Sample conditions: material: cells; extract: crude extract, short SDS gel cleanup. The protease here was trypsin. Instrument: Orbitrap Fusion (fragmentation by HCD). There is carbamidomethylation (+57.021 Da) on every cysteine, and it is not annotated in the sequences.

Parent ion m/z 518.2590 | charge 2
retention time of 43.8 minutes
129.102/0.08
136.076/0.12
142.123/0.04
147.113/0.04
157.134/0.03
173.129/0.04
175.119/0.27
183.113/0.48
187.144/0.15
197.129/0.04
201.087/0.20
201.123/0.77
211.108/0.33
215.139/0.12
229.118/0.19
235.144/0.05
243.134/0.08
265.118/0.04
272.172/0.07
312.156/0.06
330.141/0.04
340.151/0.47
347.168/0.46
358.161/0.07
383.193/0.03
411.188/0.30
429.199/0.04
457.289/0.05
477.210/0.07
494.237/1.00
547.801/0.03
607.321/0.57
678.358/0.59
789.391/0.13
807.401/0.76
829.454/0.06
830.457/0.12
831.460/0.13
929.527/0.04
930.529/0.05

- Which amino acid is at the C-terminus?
  R, arginine.

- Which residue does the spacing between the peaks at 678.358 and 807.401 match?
  Observed difference: 129.043. Matching residue: glutamate (E). Residue mass: 129.043.

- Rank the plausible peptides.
  #1 EVEALFGDR (almost certain)

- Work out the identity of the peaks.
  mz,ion
494.24,y4
201.12,a2
807.40,y7
678.36,y6
607.32,y5
340.15,b3-18
347.17,y3
211.11,b2-18
411.19,b4-18
175.12,y1
201.09,int. EA
229.12,b2
789.39,y7-18
477.21,y4-17
358.16,b3
330.14,y3-17
429.20,b4